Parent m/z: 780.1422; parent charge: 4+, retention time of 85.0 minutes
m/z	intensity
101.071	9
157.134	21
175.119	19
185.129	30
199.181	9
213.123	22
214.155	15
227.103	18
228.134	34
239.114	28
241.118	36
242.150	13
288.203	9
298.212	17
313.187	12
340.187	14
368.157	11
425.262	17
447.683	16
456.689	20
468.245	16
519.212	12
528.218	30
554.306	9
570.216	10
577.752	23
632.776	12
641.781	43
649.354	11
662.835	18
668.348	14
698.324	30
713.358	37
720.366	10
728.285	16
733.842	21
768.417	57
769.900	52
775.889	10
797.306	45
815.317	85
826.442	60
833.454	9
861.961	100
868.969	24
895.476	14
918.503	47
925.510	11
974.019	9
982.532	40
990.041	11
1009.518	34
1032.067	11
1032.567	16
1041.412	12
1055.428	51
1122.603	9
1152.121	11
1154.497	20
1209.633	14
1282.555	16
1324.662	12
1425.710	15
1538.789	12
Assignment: THESDTGSPE[Methyl]VQIAILTDSINNLNEHLR
Est. probability: 0.90
PTMs: methylation on E10; Chemical formula: C131H213N39O49; Error: +0.7 ppm; Explained intensity: 92%; Cleavages seen: 23 of 27; Protein's organism: Bacillus subtilis; Observed mass: 3116.540 Da
Annotated peaks:
101.071	9	immonium Q
157.134	21	int. IA-CO
175.119	19	y1
185.129	30	int. IA
199.181	9	?
213.123	22	int. PE[Methyl]-CO
214.155	15	int. QI-CO
227.103	18	?
228.134	34	int. VQ
239.114	28	b2
241.118	36	int. PE[Methyl]
242.150	13	int. QI
288.203	9	y2
298.212	17	int. IAI
313.187	12	int. QIA
340.187	14	int. PE[Methyl]V
368.157	11	b3
425.262	17	y3
447.683	16	b9-H2O(2+)
456.689	20	b9(2+)
468.245	16	int. PE[Methyl]VQ
519.212	12	b10-H2O(2+)
528.218	30	b10(2+)
554.306	9	y4
570.216	10	b5
577.752	23	b11(2+)
632.776	12	b12-H2O(2+)
641.781	43	b12(2+)
649.354	11	?
662.835	18	y11(2+)
668.348	14	y5
698.324	30	b13(2+)
713.358	37	y12(2+)
720.366	10	?
728.285	16	b7
733.842	21	b14(2+)
768.417	57	y20(3+)
769.900	52	y13(2+)
775.889	10	precursor-NH3(4+)
797.306	45	b8-H2O
815.317	85	b8
826.442	60	y14(2+)
833.454	9	?
861.961	100	y15(2+)
868.969	24	?
895.476	14	y7
918.503	47	y16(2+)
925.510	11	?
974.019	9	y17-NH3(2+)
982.532	40	y17(2+)
990.041	11	?
1009.518	34	y8
1032.067	11	y18(2+)
1032.567	16	y18(2+)+i
1041.412	12	?
1055.428	51	b10
1122.603	9	y9
1152.121	11	y20(2+)
1154.497	20	b11
1209.633	14	y10
1282.555	16	b12
1324.662	12	y11
1425.710	15	y12
1538.789	12	y13

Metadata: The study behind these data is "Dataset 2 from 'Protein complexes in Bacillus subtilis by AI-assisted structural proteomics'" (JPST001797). The sample originates from Bacillus subtilis subsp. subtilis str. 168. The sample: strain: 168; material: cell debris (insoluble fraction); treatment: in-cell crosslinking with DSSO; fraction: SCX 10. Digestion was done with trypsin. Instrument of acquisition: Q Exactive HF.